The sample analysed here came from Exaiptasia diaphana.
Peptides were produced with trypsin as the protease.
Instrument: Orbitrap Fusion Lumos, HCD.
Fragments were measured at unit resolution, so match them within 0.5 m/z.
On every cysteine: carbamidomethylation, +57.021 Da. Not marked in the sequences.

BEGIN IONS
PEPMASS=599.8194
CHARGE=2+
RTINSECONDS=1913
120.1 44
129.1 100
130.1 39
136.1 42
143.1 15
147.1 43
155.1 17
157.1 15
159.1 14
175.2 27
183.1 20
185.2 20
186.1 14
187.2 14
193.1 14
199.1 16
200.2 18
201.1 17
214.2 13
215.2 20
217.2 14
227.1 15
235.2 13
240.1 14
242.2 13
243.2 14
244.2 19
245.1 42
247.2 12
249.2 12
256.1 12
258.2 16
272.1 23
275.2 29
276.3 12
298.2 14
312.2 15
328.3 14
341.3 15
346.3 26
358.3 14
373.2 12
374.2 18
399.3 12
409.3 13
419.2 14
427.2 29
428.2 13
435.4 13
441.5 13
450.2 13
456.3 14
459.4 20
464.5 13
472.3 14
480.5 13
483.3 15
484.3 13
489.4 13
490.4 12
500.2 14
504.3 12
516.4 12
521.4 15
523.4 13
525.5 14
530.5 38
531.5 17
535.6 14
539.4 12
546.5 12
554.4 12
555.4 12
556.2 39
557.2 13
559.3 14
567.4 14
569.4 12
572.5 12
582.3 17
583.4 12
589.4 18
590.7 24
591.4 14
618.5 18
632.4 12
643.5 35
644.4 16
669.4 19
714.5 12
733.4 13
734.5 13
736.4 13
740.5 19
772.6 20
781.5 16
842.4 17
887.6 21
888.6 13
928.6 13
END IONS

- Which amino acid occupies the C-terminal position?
  Lysine, i.e. K.

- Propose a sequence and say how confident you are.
  (-17.03)-QAEDELALAKK (99%)

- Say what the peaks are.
  - 129.1: y1-H2O+
- 147.1: y1+
- 155.1: a2+
- 183.1: b2+
- 258.2: y2-NH3+
- 275.2: y2+
- 312.2: b3+
- 328.3: y3-H2O+
- 346.3: y3+
- 427.2: b4+
- 459.4: y4+
- 530.5: y5+
- 531.5: y5+ isotope
- 556.2: b5+
- 557.2: b5+ isotope
- 643.5: y6+
- 644.4: y6+ isotope
- 669.4: b6+
- 772.6: y7+
- 887.6: y8+
- 888.6: y8+ isotope

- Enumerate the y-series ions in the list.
  y1, y2, y3, y4, y5, y6, y7 and y8.

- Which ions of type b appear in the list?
  b2, b3, b4, b5 and b6.

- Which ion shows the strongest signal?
  m/z 129.1 is assigned as y1-H2O+, that is, the last residue (K), charge 1+ after loss of water.

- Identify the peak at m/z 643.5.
  Peak m/z 643.5 -> y6+: the last 6 residues (LALAKK), charge 1+.